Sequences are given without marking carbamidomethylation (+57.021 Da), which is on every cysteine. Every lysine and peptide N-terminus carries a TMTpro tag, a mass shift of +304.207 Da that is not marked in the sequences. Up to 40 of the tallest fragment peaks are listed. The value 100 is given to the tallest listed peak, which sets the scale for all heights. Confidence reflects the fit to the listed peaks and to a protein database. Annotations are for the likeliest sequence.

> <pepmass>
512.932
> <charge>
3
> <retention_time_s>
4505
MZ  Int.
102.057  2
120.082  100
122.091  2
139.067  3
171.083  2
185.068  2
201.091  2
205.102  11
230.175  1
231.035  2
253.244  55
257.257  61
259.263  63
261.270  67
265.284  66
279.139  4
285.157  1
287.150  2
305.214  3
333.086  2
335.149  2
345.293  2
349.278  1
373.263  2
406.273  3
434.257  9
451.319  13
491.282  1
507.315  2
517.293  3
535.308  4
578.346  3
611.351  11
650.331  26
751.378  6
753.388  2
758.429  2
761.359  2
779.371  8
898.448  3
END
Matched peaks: 451.319 is y1 | 611.351 is y2 | 758.429 is y3 | 434.257 is b1 | 535.308 is b2 | 650.331 is b3 | 779.371 is b4 | 517.293 is b2-H2O | 761.359 is b4-H2O | 507.315 is a2 | 751.378 is a4 | 120.082 is Imm-F | 305.214 is tag ion
ID: ETDEFCK
Chance of being right: 0.99
Not ruled out: -
Mods: only the fixed ones
Elemental formula: C54[13C]14H107N11[15N]4O22S
Calculated monoisotopic mass: 1535.7787 Da
Matched intensity: 34%
Precursor neutral mass: 1535.774 Da

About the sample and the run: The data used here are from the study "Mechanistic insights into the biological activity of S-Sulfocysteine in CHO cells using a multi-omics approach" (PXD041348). This sample is of Cricetulus griseus origin. Recorded for this sample: run type: fraction series; strain: CHO-K1 GS; material: cells; extract: tryptic peptides, high pH reversed-phase fraction; fraction: fraction 1. Proteins were proteolysed with trypsin. Acquisition instrument: timsTOF Pro.